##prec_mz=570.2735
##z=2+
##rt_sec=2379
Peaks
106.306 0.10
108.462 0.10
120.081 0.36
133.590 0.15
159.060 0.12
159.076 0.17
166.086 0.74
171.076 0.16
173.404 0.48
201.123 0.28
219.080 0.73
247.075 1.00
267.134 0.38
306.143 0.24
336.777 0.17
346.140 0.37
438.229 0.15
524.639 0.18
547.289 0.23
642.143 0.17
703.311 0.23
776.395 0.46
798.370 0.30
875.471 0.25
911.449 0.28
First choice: DMVTQQLGTF
Probability correct: 99%
Could also be: none
Calculated mass: 1138.5329 Da
Error: -0.4 ppm
Matched intensity: 70%
Cleavages seen: 5 of 9
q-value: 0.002
Specificity: one end was not made by the enzyme
Stretches of unproven order: D1-M2, T4-Q6, L7-G8
Matched peaks: [(120.08, "immonium F"), (159.08, "GT internal"), (166.09, "y1"), (201.12, "VT internal"), (219.08, "a2"), (247.08, "b2"), (267.13, "y2"), (306.14, "y3-H2O"), (346.14, "b3"), (547.29, "y5-H2O"), (703.31, "b6"), (776.40, "y7-H2O"), (875.47, "y8-H2O")]

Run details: The sample material stems from Ferrimicrobium acidiphilum DSM 19497. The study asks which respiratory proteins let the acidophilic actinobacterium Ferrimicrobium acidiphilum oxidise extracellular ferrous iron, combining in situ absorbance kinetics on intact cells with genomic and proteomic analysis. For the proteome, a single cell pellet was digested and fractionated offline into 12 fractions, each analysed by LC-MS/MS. Sample details: strain: DSM 19497; material: cells. Digestion of the proteins employed trypsin. Instrument: Orbitrap Fusion, HCD.